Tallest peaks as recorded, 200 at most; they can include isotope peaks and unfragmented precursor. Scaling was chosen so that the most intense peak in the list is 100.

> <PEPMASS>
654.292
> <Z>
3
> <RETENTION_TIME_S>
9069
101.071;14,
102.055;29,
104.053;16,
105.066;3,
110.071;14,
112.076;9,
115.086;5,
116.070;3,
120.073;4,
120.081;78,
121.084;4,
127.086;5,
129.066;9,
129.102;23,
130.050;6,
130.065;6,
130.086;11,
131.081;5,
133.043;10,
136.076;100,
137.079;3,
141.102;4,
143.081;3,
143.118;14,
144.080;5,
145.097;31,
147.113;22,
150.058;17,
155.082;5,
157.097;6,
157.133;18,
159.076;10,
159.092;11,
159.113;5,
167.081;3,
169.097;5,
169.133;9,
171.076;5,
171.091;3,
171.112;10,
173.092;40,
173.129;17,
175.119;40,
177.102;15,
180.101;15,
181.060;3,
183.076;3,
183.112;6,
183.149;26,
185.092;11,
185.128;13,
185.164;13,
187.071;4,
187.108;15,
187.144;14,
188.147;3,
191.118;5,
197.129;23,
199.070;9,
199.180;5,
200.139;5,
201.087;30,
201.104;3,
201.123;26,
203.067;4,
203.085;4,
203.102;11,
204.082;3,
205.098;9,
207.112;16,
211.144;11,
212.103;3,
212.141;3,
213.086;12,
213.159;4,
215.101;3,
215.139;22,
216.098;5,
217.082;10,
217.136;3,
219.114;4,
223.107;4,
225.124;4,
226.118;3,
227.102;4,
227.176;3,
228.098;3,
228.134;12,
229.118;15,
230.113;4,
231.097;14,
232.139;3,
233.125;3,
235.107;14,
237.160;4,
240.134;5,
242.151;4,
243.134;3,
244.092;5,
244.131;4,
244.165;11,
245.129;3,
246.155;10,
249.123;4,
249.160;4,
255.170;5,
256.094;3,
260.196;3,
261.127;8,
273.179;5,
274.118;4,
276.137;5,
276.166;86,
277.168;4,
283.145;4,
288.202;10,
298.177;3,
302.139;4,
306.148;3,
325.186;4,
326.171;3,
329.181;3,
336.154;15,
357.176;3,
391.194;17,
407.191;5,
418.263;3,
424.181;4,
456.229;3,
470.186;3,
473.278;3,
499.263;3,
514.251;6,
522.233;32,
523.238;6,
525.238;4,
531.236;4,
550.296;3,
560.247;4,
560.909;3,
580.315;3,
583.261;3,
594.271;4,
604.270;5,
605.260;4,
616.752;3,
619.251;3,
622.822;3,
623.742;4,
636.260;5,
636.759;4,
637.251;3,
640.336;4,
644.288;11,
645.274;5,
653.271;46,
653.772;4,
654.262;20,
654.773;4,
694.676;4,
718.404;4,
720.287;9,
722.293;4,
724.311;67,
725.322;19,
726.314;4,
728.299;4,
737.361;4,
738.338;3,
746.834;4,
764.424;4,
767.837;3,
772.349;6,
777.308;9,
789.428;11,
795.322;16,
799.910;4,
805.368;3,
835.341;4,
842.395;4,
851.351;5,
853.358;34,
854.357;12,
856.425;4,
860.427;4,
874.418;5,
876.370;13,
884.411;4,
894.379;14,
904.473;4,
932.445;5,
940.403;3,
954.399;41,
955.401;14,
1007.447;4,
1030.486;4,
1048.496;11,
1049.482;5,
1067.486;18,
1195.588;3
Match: TAYASEDGVLTEAMMDTR, probability 99%
PTMs: none
Formula: C80H129N21O32S2
Calculated monoisotopic mass: 1959.8554 Da
Matched intensity: 48%
Source protein: ATPase family AAA domain-containing protein 3A (ATAD3A, Q9NVI7)
Location: 540-557
Precursor neutral mass: 1959.854 Da
Order taken from the database: T1-A2, S5-G8, A13-M14
Labelled peaks: 136.076 immonium Y, 276.166 y2+, 724.311 y6+, 954.399 y8+, 173.092 b2+, 175.119 y1+, 853.358 y7+, 522.233 y4+, 145.097 a2+, 201.087 int(EA), 102.055 immonium E, 129.102 int(GV-CO), 197.129 int(LT-H2O), 215.139 int(LT), 1067.486 y9+, 391.194 y3+, 207.112 int(AY-CO), 104.053 immonium M, 795.322 b8+, 336.154 b3+, 187.144 int(LT-CO), 894.379 b9+, 231.097 int(TE), 955.401 y8+ isotope, 235.107 int(AY), 185.164 int(VL-CO), 876.370 b9-H2O+, 213.086 int(TE-H2O), 854.357 y7+ isotope, 203.102 int(TE-CO), 217.082 int(SE), 159.076 int(AS), 720.287 b7-H2O+, 777.308 b8-H2O+, 199.070 int(SE-H2O), 523.238 y4+ isotope, 157.097 int(GV), 407.191 b4+, 1049.482 y9-H2O+, 155.082 b2-H2O+, 131.081 int(AS-CO), 525.238 y9-H2O++, 213.159 int(VL), 605.260 b6-H2O+, 835.341 y7-H2O+, 203.085 int(AM), 277.168 y2+ isotope, 183.076 int(EA-H2O), 137.079 immonium Y isotope, 188.147 int(LT-CO) isotope

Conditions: The sample was taken from Homo sapiens. Recorded for this sample: material: colorectal tissue, microdissected cells (FFPE); clinical group: normal mucosa. The method of fragmentation was HCD.